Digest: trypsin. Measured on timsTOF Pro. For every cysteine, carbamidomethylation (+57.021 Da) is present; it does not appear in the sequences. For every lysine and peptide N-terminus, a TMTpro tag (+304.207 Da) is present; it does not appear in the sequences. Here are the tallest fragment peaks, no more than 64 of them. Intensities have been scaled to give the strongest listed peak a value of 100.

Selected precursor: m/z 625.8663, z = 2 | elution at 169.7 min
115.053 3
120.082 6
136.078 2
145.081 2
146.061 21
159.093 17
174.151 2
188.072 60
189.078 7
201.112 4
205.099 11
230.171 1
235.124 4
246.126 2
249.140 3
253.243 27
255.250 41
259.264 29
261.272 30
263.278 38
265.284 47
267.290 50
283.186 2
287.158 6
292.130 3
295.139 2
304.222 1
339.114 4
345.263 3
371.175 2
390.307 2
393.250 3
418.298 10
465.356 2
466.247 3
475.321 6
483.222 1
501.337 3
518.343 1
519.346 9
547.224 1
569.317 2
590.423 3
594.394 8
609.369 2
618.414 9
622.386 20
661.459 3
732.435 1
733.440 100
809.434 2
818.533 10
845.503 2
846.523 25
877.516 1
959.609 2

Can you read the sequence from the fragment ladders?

The precursor sits at m/z 625.8663 with charge 2+, so the neutral mass is 1249.718 Da.

b ladder, read from the N-terminal end, beginning with a proton (1.007):
b1 418.298: +417.291 = L/I with the terminal +304.21
b2 519.346: +101.048 = T
b3 618.414: +99.068 = V
b4 733.440: +115.026 = D
b5 846.523: +113.083 = L/I
b6 959.609: +113.086 = L/I
Last b ion to whole peptide (MH+, less water): 273.11 = a gap, perhaps C(+57.02) + L/I, or S + W

These singly charged ions give only part of the sequence: LTVDLL(273.11 Da). L = Leu or Ile.

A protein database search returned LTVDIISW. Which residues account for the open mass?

- SW: calculated 273.111, observed 273.11
Its calculated mass is 1249.724 Da, and the precursor gives 1249.718.

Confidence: 0.99
Annotation:
ion	m/z
Imm-W	159.093
y1	205.099
y2	292.130
a1	390.307
b1	418.298
b2-H2O	501.337
b2	519.346
a3	590.423
b3	618.414
b4	733.440
a5	818.533
b5	846.523
b6	959.609